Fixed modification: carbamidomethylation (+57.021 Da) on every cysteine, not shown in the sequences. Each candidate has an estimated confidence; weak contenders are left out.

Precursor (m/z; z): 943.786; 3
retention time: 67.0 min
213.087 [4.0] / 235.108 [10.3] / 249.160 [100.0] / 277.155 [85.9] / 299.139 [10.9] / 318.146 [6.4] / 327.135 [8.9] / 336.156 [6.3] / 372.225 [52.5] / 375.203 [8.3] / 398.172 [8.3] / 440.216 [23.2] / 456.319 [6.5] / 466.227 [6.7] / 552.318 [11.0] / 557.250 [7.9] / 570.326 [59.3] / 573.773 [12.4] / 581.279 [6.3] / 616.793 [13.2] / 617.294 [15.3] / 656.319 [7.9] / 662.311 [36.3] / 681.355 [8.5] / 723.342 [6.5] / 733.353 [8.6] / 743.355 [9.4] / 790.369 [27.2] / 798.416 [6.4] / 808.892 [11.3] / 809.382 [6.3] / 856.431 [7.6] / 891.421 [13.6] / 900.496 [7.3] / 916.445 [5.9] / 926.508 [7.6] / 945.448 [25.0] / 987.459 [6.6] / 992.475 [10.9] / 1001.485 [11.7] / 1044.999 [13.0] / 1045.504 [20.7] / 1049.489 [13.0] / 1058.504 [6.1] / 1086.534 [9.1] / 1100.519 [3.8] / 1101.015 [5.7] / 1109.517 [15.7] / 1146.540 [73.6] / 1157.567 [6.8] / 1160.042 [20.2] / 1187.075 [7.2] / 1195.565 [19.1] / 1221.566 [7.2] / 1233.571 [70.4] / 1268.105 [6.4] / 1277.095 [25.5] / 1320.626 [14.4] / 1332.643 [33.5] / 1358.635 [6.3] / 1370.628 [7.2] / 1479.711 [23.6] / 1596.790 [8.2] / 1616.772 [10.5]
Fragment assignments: 662.311 y5, 733.353 y6, 790.369 y7, 891.421 y8, 992.475 y9, 1049.489 y10, 1146.540 y11, 573.773 y11²⁺, 1233.571 y12, 617.294 y12²⁺, 1332.643 y13, 1479.711 y14, 1616.772 y15, 808.892 y15²⁺, 916.445 y18²⁺, 1001.485 y20²⁺, 1044.999 y21²⁺, 1109.517 y22²⁺, 1160.042 y23²⁺, 1195.565 y24²⁺, 1277.095 y25²⁺, 1358.635 y26²⁺, 277.155 b2, 440.216 b3, 1596.790 b15, 1100.519 y22-H2O²⁺, 1101.015 y22-NH3²⁺, 1268.105 y25-H2O²⁺, 723.342 b6-H2O, 249.160 a2, 235.108 int. YA, 299.139 int. YY-CO, 318.146 int. YAT-H2O, 327.135 int. YY, 336.156 int. YAT, 398.172 int. YYA, 1045.504 y21²⁺ 13C
Call: IYYATESLGSGAHFVSPGTTGAPCMVR
Conf.: 99%
Share of listed intensity explained: 71%
Bonds covered: 19 of 26
From protein: Lipoprotein (MXAN_1689, Q1DBN2)
Measured neutral mass: 2828.336 Da

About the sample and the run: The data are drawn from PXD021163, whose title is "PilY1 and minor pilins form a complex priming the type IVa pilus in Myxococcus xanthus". The sample was obtained from Myxococcus xanthus DK 1622. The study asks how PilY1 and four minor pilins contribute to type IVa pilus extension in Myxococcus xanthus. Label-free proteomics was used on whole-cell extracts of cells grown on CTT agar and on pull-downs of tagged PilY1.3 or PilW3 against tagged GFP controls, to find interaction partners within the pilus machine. Digestion of the proteins employed trypsin. Note that the instrument was Q Exactive.